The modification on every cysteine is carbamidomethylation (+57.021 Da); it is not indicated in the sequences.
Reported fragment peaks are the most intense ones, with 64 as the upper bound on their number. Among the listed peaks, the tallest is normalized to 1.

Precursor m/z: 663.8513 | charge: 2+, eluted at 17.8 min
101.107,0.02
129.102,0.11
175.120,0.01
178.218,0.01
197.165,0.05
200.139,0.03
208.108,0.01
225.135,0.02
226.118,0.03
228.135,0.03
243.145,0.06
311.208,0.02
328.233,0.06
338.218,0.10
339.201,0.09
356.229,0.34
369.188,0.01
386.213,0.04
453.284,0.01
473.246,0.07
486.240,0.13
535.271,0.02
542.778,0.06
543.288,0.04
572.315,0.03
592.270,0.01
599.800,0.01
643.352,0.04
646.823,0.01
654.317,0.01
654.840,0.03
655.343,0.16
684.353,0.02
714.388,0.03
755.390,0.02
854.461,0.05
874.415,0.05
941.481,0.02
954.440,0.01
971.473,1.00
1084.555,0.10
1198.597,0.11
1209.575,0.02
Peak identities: 971.47 y9 | 356.23 b3 | 655.34 precursor-NH3^2 | 486.24 y9^2 | 1198.60 y11 | 338.22 b3-H2O | 1084.56 y10 | 339.20 b3-NH3 | 473.25 y4 | 542.78 y10^2 | 328.23 a3 | 243.15 b2 | 854.46 b8 | 874.42 y8 | 643.35 y6 | 386.21 y3 | 654.84 precursor-H2O^2 | 228.14 internal NI | 714.39 y7 | 572.32 y5 | 200.14 internal NI-CO | 226.12 b2-NH3 | 101.11 a1 | 684.35 b6 | 225.14 b2-H2O | 941.48 b9 | 755.39 b7 | 954.44 y9-NH3 | 369.19 y3-NH3 | 453.28 b4 | 175.12 y1 | 599.80 y11^2
Peptide candidates: {"KNIPCAAVSPNR": 0.99}
Modifications: only the fixed ones
Chemical formula: C55H95N19O17S
Theoretical neutral mass: 1325.6874 Da
Stretches of unproven order: P10-N11

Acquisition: Sample conditions: run type: standard. Peptide fragmentation: HCD. Sample: chemically synthesised peptides.